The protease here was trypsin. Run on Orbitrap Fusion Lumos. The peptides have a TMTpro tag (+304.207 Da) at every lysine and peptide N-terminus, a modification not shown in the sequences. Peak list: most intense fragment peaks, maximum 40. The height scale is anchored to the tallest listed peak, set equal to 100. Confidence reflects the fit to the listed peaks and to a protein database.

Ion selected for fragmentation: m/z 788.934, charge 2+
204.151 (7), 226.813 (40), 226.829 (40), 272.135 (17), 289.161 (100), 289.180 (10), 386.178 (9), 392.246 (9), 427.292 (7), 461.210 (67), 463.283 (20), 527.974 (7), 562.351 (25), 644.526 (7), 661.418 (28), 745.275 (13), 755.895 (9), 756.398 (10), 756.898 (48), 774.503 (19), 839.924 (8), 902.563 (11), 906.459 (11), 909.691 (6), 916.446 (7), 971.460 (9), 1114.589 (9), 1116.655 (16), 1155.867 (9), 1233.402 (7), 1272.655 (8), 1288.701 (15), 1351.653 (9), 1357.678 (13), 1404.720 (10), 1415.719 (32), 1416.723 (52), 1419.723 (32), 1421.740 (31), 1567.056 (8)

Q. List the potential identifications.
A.
  SAVVIQVDGN[+0.9840]NR	0.99

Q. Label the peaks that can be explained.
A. 272.135 y2-NH3, 289.161 y2, 386.178 y3-H2O, 392.246 b1, 461.210 y4, 463.283 b2, 562.351 b3, 661.418 b4, 774.503 b5, 902.563 b6, 916.446 y8, 1114.589 y10, 1116.655 b8, 1288.701 b10

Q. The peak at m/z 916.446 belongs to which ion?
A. m/z 916.446: y8, the last 8 residues (IQVDGNNR), charge 1+.

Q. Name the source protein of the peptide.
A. Branched-chain amino acid ABC transporter, amino acid-binding protein (Bd3385, Q6MHZ9), residues 354 to 365.